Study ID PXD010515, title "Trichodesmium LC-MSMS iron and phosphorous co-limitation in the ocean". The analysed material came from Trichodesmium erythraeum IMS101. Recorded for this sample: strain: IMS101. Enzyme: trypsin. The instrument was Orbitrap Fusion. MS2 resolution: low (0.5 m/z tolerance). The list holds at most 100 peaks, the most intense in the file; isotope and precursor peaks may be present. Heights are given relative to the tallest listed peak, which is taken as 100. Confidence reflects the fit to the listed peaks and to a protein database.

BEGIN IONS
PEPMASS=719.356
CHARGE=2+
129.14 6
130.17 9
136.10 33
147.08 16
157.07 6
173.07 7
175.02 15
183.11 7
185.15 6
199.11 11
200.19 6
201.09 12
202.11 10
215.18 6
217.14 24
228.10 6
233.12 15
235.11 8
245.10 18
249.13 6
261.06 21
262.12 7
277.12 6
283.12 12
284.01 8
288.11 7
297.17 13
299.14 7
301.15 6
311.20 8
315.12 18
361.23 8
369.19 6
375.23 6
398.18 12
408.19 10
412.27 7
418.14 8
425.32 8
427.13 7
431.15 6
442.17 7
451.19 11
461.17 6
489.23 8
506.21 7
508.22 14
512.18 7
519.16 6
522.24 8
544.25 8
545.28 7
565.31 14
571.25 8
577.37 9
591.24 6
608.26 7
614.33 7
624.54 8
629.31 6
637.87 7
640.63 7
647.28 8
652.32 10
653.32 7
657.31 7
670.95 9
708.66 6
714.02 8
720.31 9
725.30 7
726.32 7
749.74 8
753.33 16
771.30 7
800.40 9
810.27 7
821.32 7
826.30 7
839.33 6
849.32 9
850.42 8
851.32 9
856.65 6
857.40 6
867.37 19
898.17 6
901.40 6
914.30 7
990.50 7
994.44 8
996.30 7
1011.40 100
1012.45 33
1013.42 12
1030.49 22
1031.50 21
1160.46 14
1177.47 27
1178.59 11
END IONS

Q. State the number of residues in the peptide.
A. Its length is 12 residues.

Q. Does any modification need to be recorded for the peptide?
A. No, none to report.

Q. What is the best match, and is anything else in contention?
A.
  YPFYNTSGFTLK (confident)

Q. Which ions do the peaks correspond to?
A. 147.08 y(1), 233.12 a(2), 261.06 b(2), 361.23 y(3), 408.19 b(3), 508.22 y(4), 565.31 y(5), 571.25 b(4), 652.32 y(6), 657.31 a(5), 753.33 y(7), 867.37 y(8), 1030.49 y(9), 1160.46 b(10)-H2O or y(10)-NH3, 1177.47 y(10), 1178.59 y(10) M+1

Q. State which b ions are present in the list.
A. b2, b3 and b4.

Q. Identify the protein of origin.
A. site-specific DNA-methyltransferase (adenine-specific) (Tery_4473, Q10WB4), residues 78 to 89.